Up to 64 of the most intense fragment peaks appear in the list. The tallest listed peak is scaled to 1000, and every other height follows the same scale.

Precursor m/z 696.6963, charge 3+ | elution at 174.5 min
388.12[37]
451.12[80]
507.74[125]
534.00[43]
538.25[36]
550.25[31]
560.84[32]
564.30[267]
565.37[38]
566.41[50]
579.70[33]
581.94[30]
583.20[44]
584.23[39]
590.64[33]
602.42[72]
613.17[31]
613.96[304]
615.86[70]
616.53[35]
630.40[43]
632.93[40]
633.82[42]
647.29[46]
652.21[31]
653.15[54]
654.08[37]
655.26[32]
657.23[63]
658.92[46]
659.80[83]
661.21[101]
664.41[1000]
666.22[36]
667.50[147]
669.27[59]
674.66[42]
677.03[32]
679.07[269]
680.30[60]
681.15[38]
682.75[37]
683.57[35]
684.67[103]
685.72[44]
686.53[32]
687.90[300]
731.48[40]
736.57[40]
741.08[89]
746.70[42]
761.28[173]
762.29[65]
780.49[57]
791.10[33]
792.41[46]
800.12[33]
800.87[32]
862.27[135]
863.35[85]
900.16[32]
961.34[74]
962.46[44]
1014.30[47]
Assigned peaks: 761.28 = y6; 862.27 = y7 +T; 566.41 = b2 +[TMTpro]-NM[Oxidation]; 667.50 = b3 +T; 507.74 = b6++ +FAE; 564.30 = b7++ +I; 613.96 = b8++ +V; 664.41 = y5 or b9++; 762.29 = y6 M+1; 863.35 = y7 M+1
Proposed peptide: [TMTpro]-NM[Oxidation]TFAEIVTPFNIDR, confident
Elemental formula: C87[13C]7H147N21[15N]2O28S
Calculated mass: 2087.0682 Da
Explained intensity: 44%
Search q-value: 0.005
Protein: DNA-directed RNA polymerase II subunit RPB1 (Polr2a, P08775)
Protein's organism: Mus musculus
Measured neutral mass: 2087.067 Da

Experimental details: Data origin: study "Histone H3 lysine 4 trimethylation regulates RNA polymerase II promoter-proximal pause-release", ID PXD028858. The analysed material came from Mus musculus. The sample: strain: E14 embryonic stem cells, DPY30-mAID; material: cells; extract: immunoprecipitate; mixed conditions: vehicle (DMSO) 0 h and auxin 8 h; anti-RNA polymerase II and IgG control pull-downs. Proteins were proteolysed with trypsin. For these measurements the instrument was Orbitrap Fusion Lumos and fragmentation was done by CID. Fragment masses are of low resolution, good to about 0.5 m/z.